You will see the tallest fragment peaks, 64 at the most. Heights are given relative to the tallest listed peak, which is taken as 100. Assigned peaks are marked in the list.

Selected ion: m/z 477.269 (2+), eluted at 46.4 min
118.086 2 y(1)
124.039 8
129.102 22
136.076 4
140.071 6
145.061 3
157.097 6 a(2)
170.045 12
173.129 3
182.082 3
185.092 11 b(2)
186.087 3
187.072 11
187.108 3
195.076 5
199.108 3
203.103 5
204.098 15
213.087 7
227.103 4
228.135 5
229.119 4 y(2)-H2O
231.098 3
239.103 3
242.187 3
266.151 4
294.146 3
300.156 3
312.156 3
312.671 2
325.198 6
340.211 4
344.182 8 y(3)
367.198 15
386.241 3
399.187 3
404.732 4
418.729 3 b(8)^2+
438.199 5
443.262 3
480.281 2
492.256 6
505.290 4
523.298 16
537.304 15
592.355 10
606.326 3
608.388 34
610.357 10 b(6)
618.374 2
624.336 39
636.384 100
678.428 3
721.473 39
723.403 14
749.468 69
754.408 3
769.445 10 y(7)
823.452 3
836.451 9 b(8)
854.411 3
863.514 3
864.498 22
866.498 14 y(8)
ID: SPSKPLPEV
Match confidence: fairly high
Also possible: none in contention
Mods: none
Calculated mass: 952.5229 Da
Explained intensity: 12%
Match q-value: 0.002
Source protein: Lupus La protein (SSB, P05455)
Residues: 92-100
Order not fixed by the main ion series: S3-L6, P7-E8
Apparently also in the isolation window: ETVSGLKGY [z=2] - 182.082 is y(1), 231.098 is b(2), 239.103 is y(2), 367.198 is y(3), 480.281 is y(4), 537.304 is y(5), 624.336 is y(6), 723.403 is y(7)

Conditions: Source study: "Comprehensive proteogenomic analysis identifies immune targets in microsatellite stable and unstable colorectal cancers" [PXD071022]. The material is from Homo sapiens. The sample: material: primary tumor tissue (colon); clinical group: colorectal adenocarcinoma; extract: HLA class I peptides (W6/32 immunoprecipitation). Take into account that no protease digestion was applied to these peptides. MS instrument: Orbitrap Ascend.